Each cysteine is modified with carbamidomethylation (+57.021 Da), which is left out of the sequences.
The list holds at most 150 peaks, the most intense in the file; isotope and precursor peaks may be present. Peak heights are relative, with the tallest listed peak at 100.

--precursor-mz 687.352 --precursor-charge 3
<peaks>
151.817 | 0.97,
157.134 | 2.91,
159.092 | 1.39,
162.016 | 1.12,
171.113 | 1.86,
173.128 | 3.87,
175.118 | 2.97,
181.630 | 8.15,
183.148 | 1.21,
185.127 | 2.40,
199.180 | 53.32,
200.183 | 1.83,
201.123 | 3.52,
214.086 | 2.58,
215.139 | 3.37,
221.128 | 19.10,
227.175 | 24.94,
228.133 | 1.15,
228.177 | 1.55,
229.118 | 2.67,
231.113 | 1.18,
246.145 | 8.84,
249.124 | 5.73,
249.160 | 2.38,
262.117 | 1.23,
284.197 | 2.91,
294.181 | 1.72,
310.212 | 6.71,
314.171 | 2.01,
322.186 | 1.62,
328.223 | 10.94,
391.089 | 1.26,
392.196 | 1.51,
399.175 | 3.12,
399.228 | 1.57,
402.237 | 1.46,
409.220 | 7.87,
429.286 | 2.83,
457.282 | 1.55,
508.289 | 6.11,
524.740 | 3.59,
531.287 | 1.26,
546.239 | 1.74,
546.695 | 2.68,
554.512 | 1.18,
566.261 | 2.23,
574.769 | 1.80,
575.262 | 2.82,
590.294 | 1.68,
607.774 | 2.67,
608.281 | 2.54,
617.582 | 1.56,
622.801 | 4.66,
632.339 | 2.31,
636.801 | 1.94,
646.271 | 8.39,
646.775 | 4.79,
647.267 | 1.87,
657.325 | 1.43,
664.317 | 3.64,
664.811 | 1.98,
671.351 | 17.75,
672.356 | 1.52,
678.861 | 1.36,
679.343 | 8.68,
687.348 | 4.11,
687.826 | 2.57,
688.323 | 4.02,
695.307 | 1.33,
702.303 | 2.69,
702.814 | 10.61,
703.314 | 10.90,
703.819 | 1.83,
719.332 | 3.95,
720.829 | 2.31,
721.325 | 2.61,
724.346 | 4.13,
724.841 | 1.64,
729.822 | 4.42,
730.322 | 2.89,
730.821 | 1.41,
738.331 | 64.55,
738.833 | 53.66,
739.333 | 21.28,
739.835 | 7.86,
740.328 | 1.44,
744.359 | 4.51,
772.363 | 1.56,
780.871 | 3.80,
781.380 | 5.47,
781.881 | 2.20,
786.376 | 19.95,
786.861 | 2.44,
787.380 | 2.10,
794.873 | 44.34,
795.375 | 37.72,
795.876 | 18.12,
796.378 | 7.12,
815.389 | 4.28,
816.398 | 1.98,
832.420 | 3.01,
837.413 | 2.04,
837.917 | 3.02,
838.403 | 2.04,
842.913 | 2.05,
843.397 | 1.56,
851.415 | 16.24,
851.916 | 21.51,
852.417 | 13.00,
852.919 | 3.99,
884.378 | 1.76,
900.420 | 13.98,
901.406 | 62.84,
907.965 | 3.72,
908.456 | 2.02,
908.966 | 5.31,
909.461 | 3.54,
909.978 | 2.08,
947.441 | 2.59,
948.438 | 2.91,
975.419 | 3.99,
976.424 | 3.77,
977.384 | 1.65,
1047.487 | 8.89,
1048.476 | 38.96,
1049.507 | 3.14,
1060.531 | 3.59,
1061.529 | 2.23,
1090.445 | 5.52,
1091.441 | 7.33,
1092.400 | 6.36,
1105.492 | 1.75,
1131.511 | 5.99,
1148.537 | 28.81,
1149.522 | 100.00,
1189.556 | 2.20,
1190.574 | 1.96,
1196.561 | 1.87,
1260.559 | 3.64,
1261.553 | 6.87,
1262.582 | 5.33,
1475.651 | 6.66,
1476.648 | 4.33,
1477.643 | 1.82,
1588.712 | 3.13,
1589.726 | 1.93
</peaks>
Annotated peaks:
246.145  y2 +IN
262.117  b2 +FN
399.175  b3 +H
546.239  b4 +F
646.271  b10++
702.814  b11++ +I
1475.651  b12 +A
738.331  b12++
794.873  b13++ +I
851.415  b14++ +L
907.965  b15++ +L
228.133  y2-H2O
229.118  y2-NH3
729.822  b12-NH3++
842.913  b14-NH3++
687.348  parent+++
646.775  b10++ isotope
703.314  b11++ isotope
703.819  b11++ 2nd isotope
730.322  b12-NH3++ isotope
730.821  b12-NH3++ 2nd isotope
738.833  b12++ isotope
739.333  b12++ 2nd isotope
739.835  b12++ 3rd isotope
795.375  b13++ isotope
795.876  b13++ 2nd isotope
796.378  b13++ 3rd isotope
851.916  b14++ isotope
852.417  b14++ 2nd isotope
852.919  b14++ 3rd isotope
1476.648  b12 isotope
1477.643  b12 2nd isotope
Best hit: FNHFTEERDDIAILLIN (confidence 0.99)
PTMs: none; Molecular formula: C93H142N24O29; Monoisotopic mass: 2059.0375 Da; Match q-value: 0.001; Source protein: V-type proton ATPase subunit F (VMA7, P39111); Precursor neutral mass: 2059.034 Da; Specificity: one end was not made by the enzyme

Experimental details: Origin (species): Saccharomyces cerevisiae. Recorded for this sample: strain: BY4741; material: isolated vacuoles; genotype: vps35 deletion; time: stationary phase. For digestion, trypsin was used. The fragmentation method was HCD, and the measurements were made on Orbitrap Eclipse.